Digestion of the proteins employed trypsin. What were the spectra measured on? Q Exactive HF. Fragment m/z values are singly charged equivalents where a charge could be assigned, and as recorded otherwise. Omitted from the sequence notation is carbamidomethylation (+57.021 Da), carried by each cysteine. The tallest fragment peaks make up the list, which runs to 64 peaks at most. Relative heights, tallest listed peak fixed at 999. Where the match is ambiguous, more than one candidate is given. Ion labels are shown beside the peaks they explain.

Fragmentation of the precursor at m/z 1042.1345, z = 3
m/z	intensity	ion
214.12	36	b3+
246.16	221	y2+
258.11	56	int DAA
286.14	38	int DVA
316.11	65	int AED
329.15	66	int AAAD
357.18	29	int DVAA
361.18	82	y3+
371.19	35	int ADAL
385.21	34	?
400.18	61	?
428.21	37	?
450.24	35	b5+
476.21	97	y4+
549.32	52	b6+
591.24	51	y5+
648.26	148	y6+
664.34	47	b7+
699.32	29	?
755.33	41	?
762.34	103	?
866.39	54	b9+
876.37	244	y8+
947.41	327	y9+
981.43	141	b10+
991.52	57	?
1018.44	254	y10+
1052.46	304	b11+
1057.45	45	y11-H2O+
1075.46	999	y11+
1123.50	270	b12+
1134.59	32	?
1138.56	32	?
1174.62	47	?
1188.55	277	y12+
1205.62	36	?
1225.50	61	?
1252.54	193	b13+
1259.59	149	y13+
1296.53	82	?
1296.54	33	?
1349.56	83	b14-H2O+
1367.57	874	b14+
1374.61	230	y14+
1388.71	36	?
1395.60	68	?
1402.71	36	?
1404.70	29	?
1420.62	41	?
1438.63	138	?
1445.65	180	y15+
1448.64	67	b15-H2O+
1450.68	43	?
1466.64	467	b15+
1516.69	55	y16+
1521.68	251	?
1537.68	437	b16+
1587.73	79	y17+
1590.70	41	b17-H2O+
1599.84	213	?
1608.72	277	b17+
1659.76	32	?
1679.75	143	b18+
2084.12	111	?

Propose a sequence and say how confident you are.
AAAVHVDSDDAAEDVAAAADALGAADLGDDDAR 99%

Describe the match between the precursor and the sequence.
Theoretical m/z 1042.1361; mass error -1.5 ppm.

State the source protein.
Uncharacterized protein (SRIMR7_25230, A0ABY3Z5N5), residues 112 to 144.

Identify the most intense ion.
For m/z 1075.46, the assignment is y11+: the last 11 residues (GAADLGDDDAR), charge 1+.